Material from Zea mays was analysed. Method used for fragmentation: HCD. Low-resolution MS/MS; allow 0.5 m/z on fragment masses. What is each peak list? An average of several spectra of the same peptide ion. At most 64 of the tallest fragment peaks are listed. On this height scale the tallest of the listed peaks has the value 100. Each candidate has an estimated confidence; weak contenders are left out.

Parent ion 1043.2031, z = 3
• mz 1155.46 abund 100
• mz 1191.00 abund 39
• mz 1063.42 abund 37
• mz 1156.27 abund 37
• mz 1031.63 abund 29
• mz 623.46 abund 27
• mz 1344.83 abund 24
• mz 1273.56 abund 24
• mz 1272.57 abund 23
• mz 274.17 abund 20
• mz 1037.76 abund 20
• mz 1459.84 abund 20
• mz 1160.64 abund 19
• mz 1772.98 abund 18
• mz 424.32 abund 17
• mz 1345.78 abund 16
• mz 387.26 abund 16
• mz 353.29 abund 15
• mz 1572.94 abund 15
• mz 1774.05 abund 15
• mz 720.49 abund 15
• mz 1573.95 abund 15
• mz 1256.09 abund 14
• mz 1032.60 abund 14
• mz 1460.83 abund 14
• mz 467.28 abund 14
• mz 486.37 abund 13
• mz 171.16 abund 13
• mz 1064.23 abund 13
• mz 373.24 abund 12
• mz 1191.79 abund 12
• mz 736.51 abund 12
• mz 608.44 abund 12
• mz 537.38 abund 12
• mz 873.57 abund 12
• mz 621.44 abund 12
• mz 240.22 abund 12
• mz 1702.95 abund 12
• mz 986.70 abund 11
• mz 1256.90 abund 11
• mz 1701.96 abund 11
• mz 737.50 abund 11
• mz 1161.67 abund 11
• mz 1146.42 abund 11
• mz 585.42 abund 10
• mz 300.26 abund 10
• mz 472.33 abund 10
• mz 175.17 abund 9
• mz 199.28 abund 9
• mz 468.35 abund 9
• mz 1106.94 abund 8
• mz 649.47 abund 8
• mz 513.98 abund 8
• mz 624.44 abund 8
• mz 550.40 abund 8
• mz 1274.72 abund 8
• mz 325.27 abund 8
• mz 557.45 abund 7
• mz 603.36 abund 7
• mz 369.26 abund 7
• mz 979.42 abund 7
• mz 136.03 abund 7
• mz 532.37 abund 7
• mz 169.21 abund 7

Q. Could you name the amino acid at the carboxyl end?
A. Arginine (R).

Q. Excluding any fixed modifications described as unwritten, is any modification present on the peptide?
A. No, there is none to report.

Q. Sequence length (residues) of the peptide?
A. The peptide has 30 residues.

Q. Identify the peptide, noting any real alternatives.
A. VVSGELYAPSPAALAELDALEGTHIGVYER
Reliability: 99%

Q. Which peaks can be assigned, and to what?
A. 136.03 imm(Y), 171.16 a2, 175.17 y1, 199.28 b2, 325.27 b4-H2O, 467.28 y3, 472.33 b5, 557.45 a6, 585.42 b6, 623.46 y5, 624.44 y5 isotope, 720.49 a7, 736.51 y6, 873.57 y7, 979.42 y18++, 1031.63 y9, 1032.60 y9 isotope, 1063.42 y20++, 1106.94 y21++, 1146.42 y22-H2O++, 1155.46 y22++, 1160.64 y10, 1161.67 y10 isotope, 1191.00 y23++, 1344.83 y12, 1345.78 y12 isotope, 1459.84 y13, 1460.83 y13 isotope, 1572.94 y14, 1573.95 y14 isotope, 1701.96 y15, 1702.95 y15 isotope, 1772.98 y16, 1774.05 y16 isotope